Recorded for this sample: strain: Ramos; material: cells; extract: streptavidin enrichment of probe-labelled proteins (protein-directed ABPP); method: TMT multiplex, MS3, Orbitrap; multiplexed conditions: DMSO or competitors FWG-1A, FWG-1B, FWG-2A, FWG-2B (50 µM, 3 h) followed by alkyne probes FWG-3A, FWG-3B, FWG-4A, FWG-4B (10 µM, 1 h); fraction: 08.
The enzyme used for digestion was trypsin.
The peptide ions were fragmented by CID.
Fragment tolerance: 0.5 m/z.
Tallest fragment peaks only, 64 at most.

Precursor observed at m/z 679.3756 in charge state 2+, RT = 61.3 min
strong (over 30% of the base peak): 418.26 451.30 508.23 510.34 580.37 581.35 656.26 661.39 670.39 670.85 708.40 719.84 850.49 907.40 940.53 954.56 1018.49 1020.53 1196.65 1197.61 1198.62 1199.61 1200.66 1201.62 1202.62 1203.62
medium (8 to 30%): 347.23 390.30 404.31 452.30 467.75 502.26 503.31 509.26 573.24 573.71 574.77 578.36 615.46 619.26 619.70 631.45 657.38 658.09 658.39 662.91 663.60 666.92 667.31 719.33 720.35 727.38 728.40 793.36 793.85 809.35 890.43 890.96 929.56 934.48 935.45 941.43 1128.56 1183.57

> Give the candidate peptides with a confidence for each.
{"[+304.2071]-IMTAEGLYR": "very high"}

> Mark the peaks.
- y3, 451.30
- y4, 508.23
- y6, 708.40
- y7, 809.35
- y8, 940.53
- b1, 418.26
- b5, 850.49
- b6, 907.40
- b7, 1020.53
- b8, 1183.57
- a1, 390.30
- parent-H2O²⁺, 670.39
- y3+i, 452.30
- y4+i, 509.26
- y8+i, 941.43